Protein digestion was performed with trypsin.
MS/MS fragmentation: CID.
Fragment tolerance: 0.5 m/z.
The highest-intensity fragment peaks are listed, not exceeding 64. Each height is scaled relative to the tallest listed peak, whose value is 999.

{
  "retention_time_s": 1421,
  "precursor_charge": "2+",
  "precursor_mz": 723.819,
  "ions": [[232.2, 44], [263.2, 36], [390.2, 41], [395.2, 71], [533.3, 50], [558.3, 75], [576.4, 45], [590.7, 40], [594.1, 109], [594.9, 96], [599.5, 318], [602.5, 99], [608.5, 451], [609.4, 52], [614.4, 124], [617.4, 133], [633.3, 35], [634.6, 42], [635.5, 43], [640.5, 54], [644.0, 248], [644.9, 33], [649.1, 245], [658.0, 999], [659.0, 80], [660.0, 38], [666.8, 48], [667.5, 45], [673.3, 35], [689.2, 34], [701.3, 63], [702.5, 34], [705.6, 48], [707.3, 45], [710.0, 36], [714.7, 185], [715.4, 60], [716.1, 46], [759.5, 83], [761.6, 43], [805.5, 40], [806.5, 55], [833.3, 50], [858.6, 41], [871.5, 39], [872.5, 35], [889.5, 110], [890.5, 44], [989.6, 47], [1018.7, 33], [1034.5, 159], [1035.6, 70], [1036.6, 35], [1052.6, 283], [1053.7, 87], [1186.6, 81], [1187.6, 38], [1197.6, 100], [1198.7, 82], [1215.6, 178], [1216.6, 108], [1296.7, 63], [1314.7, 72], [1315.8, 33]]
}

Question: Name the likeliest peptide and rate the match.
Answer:
- EEAQRSGMYYVN	99%

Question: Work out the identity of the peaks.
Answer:
- y2, 232.2
- y3, 395.2
- y4, 558.3
- y8, 989.6
- b5, 614.4
- b8, 889.5
- b9, 1052.6
- b10, 1215.6
- b10²⁺, 608.5
- b11, 1314.7
- b11²⁺, 658.0
- b8-H2O, 871.5
- b9-H2O, 1034.5
- b10-H2O, 1197.6
- b10-H2O²⁺, 599.5
- b11-H2O, 1296.7
- b11-H2O²⁺, 649.1
- p-H2O²⁺, 714.7
- b8 13C, 890.5
- b9 13C, 1053.7
- b10-H2O 13C, 1198.7
- b10 13C, 1216.6
- b11 13C, 1315.8

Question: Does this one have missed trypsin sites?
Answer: The chain stayed uncut after R5, which makes 1.